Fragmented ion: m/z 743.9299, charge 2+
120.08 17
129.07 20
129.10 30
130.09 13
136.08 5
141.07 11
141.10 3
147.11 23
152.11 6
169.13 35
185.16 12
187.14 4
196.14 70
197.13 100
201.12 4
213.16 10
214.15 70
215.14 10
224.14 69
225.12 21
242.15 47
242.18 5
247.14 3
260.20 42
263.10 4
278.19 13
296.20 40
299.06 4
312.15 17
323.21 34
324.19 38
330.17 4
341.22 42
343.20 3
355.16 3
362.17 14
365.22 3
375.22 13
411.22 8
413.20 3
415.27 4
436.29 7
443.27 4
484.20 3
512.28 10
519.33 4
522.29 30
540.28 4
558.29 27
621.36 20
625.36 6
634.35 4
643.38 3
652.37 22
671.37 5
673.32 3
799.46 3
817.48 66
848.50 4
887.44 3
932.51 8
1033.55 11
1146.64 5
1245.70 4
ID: QLVLTDPVVFDLK
Match confidence: near certain
Calculated monoisotopic mass: 1485.8443 Da
Precursor error: +0.6 ppm
Species: Priestia megaterium
Stretches of unproven order: Q1-L2, P7-V8
Annotated peaks:
* 120.08 = Imm-F
* 129.10 = y1-H2O
* 130.09 = y1-NH3
* 147.11 = y1
* 169.13 = int. PV-CO
* 185.16 = int. LV-CO
* 187.14 = int. LT-CO
* 197.13 = int. PV
* 213.16 = int. LV
* 214.15 = a2
* 215.14 = int. LT
* 224.14 = b2-H2O
* 225.12 = b2-NH3
* 242.15 = b2
* 242.18 = y2-H2O
* 247.14 = int. VF
* 260.20 = y2
* 263.10 = int. FD
* 296.20 = int. PVV
* 312.15 = int. DPV
* 323.21 = b3-H2O
* 324.19 = b3-NH3
* 330.17 = int. LTD
* 341.22 = b3
* 362.17 = int. VFD
* 375.22 = y3
* 411.22 = int. DPVV
* 413.20 = int. TDPV
* 436.29 = b4-H2O
* 443.27 = int. PVVF
* 522.29 = y4
* 558.29 = int. PVVFD
* 621.36 = y5
* 652.37 = b6-H2O
* 671.37 = int. PVVFDL
* 799.46 = y7-H2O
* 817.48 = y7
* 932.51 = y8
* 1033.55 = y9
* 1146.64 = y10
* 1245.70 = y11

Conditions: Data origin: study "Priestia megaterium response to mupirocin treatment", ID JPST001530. Organism: Priestia megaterium NBRC 15308 = ATCC 14581. Sample conditions: strain: NBRC 15308 (ATCC 14581). Digest: trypsin. Spectrometer: Q Exactive.